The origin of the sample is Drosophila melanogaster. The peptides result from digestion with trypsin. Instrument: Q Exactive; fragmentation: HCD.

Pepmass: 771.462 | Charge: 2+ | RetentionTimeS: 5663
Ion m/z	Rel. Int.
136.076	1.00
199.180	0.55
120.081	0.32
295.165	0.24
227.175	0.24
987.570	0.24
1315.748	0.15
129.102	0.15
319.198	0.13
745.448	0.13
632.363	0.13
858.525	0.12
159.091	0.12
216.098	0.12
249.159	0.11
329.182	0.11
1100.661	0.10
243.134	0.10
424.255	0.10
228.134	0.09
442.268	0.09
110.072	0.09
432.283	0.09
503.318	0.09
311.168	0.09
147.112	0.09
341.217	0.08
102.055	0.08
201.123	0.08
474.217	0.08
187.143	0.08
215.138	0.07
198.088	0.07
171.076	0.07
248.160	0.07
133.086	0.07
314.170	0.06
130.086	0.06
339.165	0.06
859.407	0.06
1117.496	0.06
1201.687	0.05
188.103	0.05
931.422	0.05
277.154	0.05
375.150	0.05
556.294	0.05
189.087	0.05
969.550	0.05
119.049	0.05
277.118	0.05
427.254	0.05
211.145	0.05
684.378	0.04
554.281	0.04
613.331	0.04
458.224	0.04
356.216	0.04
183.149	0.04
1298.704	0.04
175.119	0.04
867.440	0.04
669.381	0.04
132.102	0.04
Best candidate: IINTLELLEALATK
Match confidence: 99%
Chemical formula: C70H124N16O22; Theoretical neutral mass: 1540.9076 Da; Matched intensity: 47%; Backbone bonds with an ion: 12 of 13; Organism: Drosophila melanogaster; Observed mass: 1540.909 Da
What each peak is: 102.055 E immonium, 129.102 y1-H2O, 130.086 y1-NH3, 147.112 y1, 199.180 a2, 227.175 b2, 248.160 y2, 311.168 internal INT-H2O, 314.170 internal LEA, 319.198 y3, 329.182 internal INT, 341.217 b3, 356.216 internal LEL, 424.255 b4-H2O, 427.254 internal LLEA, 432.283 y4, 442.268 b4, 458.224 internal NTLE, 503.318 y5, 632.363 y6, 745.448 y7, 858.525 y8, 969.550 y9-H2O, 987.570 y9, 1100.661 y10, 1201.687 y11, 1298.704 y12-NH3, 1315.748 y12